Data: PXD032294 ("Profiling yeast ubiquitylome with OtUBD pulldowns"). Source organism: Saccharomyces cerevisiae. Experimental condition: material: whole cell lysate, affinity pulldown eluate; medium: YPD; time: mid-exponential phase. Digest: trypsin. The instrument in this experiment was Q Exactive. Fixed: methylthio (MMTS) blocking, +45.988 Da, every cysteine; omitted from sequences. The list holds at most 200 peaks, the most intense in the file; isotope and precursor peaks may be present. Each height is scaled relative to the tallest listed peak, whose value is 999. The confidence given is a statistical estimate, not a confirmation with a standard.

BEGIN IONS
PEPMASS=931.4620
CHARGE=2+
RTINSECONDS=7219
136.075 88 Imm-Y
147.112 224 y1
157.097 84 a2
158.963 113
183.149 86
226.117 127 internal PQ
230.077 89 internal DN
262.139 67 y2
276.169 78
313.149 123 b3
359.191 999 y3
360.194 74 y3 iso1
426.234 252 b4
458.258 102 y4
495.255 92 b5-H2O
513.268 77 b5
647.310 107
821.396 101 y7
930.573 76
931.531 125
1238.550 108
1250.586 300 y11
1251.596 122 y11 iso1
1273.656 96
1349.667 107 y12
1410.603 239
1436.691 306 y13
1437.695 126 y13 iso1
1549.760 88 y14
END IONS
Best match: SPQLSVSDNIAEYVPDK - 0.99
Modified residues: none | Calculated monoisotopic mass: 1860.9105 Da | Precursor mass error: -0.6 ppm | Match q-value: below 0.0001 | Protein match: Uncharacterized protein RSN1 (RSN1, Q03516) | Precursor neutral mass: 1860.909 Da | Residues whose order the peaks leave open: S1-Q3, S7-I10, A11-Y13